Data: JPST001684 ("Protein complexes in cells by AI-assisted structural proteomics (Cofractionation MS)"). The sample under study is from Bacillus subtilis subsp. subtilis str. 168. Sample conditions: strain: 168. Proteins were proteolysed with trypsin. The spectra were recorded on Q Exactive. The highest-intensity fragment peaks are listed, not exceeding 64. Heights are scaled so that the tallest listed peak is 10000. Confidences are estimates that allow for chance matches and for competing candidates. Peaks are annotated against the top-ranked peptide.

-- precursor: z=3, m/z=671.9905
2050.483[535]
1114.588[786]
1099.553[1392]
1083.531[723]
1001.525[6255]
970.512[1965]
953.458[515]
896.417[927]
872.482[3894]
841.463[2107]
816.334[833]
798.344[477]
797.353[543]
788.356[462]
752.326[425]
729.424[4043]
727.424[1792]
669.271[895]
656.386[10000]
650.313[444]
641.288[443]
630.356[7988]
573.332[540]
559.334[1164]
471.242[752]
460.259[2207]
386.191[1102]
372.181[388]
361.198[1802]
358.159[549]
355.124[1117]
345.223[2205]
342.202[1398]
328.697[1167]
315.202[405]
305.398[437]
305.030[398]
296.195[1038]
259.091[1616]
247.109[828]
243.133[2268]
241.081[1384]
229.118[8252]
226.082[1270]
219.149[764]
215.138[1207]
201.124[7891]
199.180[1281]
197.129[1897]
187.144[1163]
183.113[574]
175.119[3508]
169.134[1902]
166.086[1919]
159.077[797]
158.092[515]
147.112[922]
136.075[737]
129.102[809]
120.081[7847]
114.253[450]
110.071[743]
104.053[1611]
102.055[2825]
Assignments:
- immonium E, 102.055
- immonium M, 104.053
- immonium F, 120.081
- y1-NH3+, 158.092
- y1+, 175.119
- b2-CH4SO+, 183.113
- b2+, 247.109
- int PVV, 296.195
- y5++, 328.697
- int VEE, 358.159
- y2+, 361.198
- y3+, 460.259
- y4+, 559.334
- y5+, 656.386
- b6+, 669.271
- y6+, 727.424
- b7+, 816.334
- y7+, 841.463
- y8+, 970.512
- y9+, 1099.553
Putative IDs: {"VM[Oxidation]SMGFFVEENAPVVWR": "90%", "VMSM[Oxidation]GFFVEENAPVVWR": "10%"}
Modifications: oxidation on M2 | Chemical formula: C92H136N22O25S2 | Mass error: +0.4 ppm | Bonds covered: 12 of 16 | Source protein: Iron-sulfur cluster carrier protein (salA, P50863) | Residues: 177-193 | Observed mass: 2012.950 Da | Residues whose order the peaks leave open: V1-M2, S3-F6